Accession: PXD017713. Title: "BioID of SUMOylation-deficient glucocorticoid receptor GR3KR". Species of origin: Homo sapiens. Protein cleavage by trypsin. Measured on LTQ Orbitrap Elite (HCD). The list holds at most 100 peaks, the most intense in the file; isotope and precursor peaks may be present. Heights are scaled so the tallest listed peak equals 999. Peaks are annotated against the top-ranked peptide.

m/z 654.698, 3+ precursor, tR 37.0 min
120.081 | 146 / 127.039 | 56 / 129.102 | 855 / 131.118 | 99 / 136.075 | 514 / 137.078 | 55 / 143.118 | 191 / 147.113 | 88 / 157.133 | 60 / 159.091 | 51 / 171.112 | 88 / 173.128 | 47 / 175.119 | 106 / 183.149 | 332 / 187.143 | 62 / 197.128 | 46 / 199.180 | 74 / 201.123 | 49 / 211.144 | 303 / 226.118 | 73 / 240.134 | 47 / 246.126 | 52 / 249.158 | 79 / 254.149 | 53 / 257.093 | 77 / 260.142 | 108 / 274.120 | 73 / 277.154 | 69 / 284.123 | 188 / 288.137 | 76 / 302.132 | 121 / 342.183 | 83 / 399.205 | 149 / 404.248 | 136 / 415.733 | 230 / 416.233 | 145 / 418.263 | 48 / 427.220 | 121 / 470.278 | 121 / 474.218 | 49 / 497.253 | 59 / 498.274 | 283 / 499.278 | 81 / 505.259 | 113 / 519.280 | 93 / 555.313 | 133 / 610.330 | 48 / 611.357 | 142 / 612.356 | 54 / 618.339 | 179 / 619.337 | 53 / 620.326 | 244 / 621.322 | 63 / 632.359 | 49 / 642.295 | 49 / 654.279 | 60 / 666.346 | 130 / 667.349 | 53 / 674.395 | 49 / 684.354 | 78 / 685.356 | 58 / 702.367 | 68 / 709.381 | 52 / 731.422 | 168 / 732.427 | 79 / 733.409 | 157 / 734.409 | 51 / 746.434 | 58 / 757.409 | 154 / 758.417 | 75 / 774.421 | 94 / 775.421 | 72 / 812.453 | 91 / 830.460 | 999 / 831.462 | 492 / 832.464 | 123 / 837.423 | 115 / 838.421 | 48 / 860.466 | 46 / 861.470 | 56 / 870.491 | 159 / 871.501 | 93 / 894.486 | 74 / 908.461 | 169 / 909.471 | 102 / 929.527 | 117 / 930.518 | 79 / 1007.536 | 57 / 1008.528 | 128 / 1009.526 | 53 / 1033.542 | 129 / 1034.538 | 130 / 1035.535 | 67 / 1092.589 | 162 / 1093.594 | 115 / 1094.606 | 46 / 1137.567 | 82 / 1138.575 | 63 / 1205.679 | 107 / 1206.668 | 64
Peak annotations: 147.113 y1, 404.248 y3, 519.280 y4, 620.326 y5, 733.409 y6, 830.460 y7, 415.733 y7(2+), 929.527 y8, 1092.589 y9, 1205.679 y10, 260.142 b2, 470.278 b4, 757.409 b7, 870.491 b8, 1033.542 b9, 129.102 y1-H2O, 812.453 y7-H2O, 288.137 int(MGV), 342.183 int(PLM), 399.205 int(PLMG), 427.220 int(PLTD), 474.218 int(TDKE), 498.274 int(PLMGV), 555.313 int(PLTDK), 611.357 int(PLMGVI), 684.354 int(PLTDKE), 136.075 Y immonium, 137.078 Y immonium iso1, 416.233 y7(2+) iso1, 499.278 int(PLMGV) iso1, 612.356 int(PLMGVI) iso1, 685.356 int(PLTDKE) iso1, 734.409 y6 iso1, 758.417 b7 iso1, 831.462 y7 iso1, 832.464 y7 iso2, 871.501 b8 iso1, 1034.538 b9 iso1, 1035.535 b9 iso2, 1093.594 y9 iso1, 1094.606 y9 iso2
Assignment: MKPLMGVIYVPLTDKEK (99%)
Formula: C90H152N20O24S2
Share of listed intensity explained: 58%
Cleavages seen: 11 of 16
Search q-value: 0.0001
Protein match: Protein-L-isoaspartate(D-aspartate) O-methyltransferase (PCMT1, P22061)
Position in protein: 205-221
Residues whose order the peaks leave open: M1-K2, P3-L4, M5-V7, K15-E16